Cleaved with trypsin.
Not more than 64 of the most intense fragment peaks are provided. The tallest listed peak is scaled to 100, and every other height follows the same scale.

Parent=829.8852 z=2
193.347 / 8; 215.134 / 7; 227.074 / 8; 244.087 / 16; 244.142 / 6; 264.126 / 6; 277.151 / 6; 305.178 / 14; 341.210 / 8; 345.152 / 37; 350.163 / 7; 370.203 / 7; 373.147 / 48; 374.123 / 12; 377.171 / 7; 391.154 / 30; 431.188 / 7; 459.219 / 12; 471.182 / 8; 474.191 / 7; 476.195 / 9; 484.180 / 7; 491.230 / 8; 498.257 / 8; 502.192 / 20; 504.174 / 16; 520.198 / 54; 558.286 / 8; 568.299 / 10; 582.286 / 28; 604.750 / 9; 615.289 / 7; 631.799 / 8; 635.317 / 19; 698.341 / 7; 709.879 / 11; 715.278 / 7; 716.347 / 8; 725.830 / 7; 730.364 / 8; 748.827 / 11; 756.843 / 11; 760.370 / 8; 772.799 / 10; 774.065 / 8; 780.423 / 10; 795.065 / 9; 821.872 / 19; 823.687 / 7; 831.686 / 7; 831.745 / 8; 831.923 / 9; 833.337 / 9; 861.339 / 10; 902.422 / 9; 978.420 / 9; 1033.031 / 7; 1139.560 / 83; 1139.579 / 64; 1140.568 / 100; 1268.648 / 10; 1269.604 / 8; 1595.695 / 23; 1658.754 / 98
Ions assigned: 305.178 -> y3+; 373.147 -> b3-H2O+; 391.154 -> b3+; 459.219 -> int. PDFV; 502.192 -> b4-H2O+; 520.198 -> b4+; 558.286 -> int. PDFVV; 582.286 -> y5+; 756.843 -> y13-NH3++; 780.423 -> y7+; 861.339 -> b7-H2O+; 978.420 -> b8+; 1139.579 -> y10+; 1658.754 -> precursor+
Shortlist:
#1 ENFEPDFVVYNASK (80%)